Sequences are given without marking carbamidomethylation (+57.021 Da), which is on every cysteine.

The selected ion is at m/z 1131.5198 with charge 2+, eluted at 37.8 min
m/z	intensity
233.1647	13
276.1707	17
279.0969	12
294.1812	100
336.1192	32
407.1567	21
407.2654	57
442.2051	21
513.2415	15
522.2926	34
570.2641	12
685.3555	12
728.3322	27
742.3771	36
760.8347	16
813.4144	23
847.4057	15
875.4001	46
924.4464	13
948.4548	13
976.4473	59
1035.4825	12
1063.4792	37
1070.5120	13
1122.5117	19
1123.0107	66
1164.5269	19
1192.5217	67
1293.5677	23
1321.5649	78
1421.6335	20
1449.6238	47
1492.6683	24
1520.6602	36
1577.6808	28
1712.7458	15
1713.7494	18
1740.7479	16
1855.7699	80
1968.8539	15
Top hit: (+42.01)-RNEAGGTFTSEEQAGYDLFK 0.75
Measured neutral mass: 2261.025 Da
Peak assignments: 276.1707 -> y2-H2O; 279.0969 -> int(YD); 294.1812 -> y2; 336.1192 -> int(GYD); 407.1567 -> int(AGYD); 407.2654 -> y3; 442.2051 -> b3; 513.2415 -> b4; 522.2926 -> y4; 570.2641 -> b5; 685.3555 -> y5; 728.3322 -> b7; 742.3771 -> y6; 760.8347 -> b14(2+); 813.4144 -> y7; 847.4057 -> a8; 875.4001 -> b8; 924.4464 -> y8-NH3; 948.4548 -> a9; 976.4473 -> b9; 1035.4825 -> a10; 1063.4792 -> b10; 1070.5120 -> y9; 1122.5117 -> parent-H2O(2+); 1123.0107 -> parent-NH3(2+); 1164.5269 -> a11; 1192.5217 -> b11; 1293.5677 -> a12; 1321.5649 -> b12; 1421.6335 -> a13; 1449.6238 -> b13; 1492.6683 -> a14; 1520.6602 -> b14; 1577.6808 -> b15; 1712.7458 -> a16; 1713.7494 -> a16 isotope; 1740.7479 -> b16; 1855.7699 -> b17; 1968.8539 -> b18

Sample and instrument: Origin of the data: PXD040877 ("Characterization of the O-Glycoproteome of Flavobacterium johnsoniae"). Derived from Flavobacterium johnsoniae UW101. Sample details: strain: UW101; extract: SDS-PAGE gel bands, trypsin digest. The digest was prepared with trypsin. Spectra from Orbitrap Fusion Lumos.